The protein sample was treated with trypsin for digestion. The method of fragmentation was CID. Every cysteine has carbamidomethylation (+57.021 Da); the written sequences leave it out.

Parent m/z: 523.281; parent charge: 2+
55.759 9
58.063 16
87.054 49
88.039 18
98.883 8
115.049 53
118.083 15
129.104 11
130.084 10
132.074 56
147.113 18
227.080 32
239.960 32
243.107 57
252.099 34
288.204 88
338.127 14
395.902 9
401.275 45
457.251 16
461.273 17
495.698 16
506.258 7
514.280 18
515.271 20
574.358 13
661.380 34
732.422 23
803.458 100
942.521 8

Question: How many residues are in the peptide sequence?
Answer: 10 residues in total.

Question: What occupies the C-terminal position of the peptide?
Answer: Lysine, K.

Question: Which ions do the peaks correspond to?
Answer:
* 87.054 = a1
* 130.084 = y1-NH3
* 147.113 = y1
* 243.107 = b2
* 457.251 = y9-H2O++
* 461.273 = y4
* 514.280 = precursor-H2O++
* 574.358 = y5
* 661.380 = y6
* 732.422 = y7
* 803.458 = y8

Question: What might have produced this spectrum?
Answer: NQAASLSVQK (0.99)

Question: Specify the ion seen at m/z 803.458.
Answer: m/z 803.458 is y8: the last 8 residues (AASLSVQK), charge 1+.

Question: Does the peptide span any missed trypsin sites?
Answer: The peptide contains none.